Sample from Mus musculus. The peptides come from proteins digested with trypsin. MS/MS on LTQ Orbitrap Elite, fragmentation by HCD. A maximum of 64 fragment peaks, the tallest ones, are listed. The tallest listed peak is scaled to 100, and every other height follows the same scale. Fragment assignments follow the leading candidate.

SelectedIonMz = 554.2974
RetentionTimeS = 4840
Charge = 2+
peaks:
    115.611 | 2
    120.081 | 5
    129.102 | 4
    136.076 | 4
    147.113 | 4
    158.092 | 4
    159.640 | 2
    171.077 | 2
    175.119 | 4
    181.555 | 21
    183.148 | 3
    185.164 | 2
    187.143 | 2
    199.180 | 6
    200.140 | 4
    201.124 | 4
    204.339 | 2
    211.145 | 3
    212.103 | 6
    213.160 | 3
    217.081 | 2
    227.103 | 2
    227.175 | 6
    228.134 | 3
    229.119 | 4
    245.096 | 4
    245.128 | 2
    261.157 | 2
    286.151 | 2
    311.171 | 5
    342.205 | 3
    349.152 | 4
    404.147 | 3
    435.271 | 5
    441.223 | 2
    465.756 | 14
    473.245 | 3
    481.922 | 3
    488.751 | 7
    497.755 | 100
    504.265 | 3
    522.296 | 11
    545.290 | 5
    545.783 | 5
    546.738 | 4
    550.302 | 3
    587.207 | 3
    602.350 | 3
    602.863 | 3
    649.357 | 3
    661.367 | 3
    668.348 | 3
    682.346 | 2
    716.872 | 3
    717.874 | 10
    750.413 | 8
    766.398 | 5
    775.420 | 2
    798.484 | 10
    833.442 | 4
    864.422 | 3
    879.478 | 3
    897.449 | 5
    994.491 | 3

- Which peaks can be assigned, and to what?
  y1 +R (175.119); y3 +FI (435.271); y4 +D (550.302); y6 +TV (750.413); y7 +M(+15.99) (897.449); y8 +P (994.491); y8²⁺ (497.755); b2 +IP (211.145); y1-NH3 (158.092); y8-CH4SO²⁺ (465.756); y8-H2O²⁺ (488.751); a2 (183.148); prec-CH4SO²⁺ (522.296); prec-H2O²⁺ (545.290); prec-NH3²⁺ (545.783); int(TV) (201.124); int(PM(+15.99)) (245.096); int(FI) (261.157); immonium F (120.081)

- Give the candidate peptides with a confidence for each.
  * IPM(+15.99)TVDFIR (99%)

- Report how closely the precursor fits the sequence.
  Theory gives m/z 554.2970; the error is then +0.7 ppm.